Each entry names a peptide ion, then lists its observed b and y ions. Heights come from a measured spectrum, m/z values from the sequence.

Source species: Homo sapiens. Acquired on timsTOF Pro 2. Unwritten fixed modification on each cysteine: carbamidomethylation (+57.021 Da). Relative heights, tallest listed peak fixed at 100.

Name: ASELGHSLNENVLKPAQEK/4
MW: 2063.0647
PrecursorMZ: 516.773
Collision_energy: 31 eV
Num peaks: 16
350.703 27 y6++
404.214 26 y3+
407.245 36 y7++
455.225 28 b9++
475.251 27 y4+
572.304 100 y5+
595.283 28 b6+
635.344 20 y11++
682.315 21 b7+
700.399 43 y6+
735.402 30 y13++
803.931 11 y14++
813.483 40 y7+
832.442 29 y15++
912.551 24 y8+
1026.594 21 y9+

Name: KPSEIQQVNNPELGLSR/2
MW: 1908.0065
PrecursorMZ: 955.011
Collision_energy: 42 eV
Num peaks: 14
375.235 99 y3+
432.257 58 y4+
545.341 60 y5+
555.314 65 b5+
674.383 60 y6+
771.436 26 y7+
811.431 69 b7+
885.479 52 y8+
910.499 58 b8+
999.522 52 y9+
1024.542 42 b9+
1098.590 35 y10+
1138.585 8 b10+
1354.707 100 y12+

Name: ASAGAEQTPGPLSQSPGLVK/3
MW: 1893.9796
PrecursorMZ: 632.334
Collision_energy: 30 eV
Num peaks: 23
358.172 47 b5+
408.235 46 y8++
416.287 52 y4+
487.215 42 b6+
513.303 59 y10++
513.340 31 y5+
590.340 56 y12++
600.372 46 y6+
615.273 30 b7+
640.864 100 y13++
716.321 31 b8+
728.430 37 y7+
769.415 42 y15++
804.933 53 y16++
813.374 34 b9+
815.462 36 y8+
870.395 47 b10+
912.479 29 y19++
928.546 31 y9+
1025.599 19 y10+
1082.620 18 y11+
1179.673 30 y12+
1382.655 12 b15+

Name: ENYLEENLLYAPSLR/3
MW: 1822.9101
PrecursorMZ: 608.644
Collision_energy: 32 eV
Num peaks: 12
375.235 58 y3+
472.288 100 y4+
543.325 78 y5+
649.283 54 b5+
706.388 91 y6+
709.388 47 y12++
778.325 37 b6+
819.472 47 y7+
892.368 41 b7+
932.556 33 y8+
1005.452 36 b8+
1118.536 42 b9+

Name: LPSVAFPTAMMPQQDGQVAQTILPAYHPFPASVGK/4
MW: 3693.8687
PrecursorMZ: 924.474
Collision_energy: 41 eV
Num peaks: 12
468.282 70 b5+
558.325 31 y6+
615.350 52 b6+
748.917 61 y14++
799.440 68 y15++
802.446 17 y8+
813.451 63 b8+
884.488 34 b9+
1015.528 33 b10+
1041.062 100 y20++
1146.569 34 b11+
1270.658 30 y12+

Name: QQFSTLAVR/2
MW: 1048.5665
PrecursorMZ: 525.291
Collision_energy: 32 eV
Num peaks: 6
274.187 56 y2+
458.309 100 y4+
559.356 33 y5+
646.388 16 y6+
793.457 64 y7+
921.515 44 y8+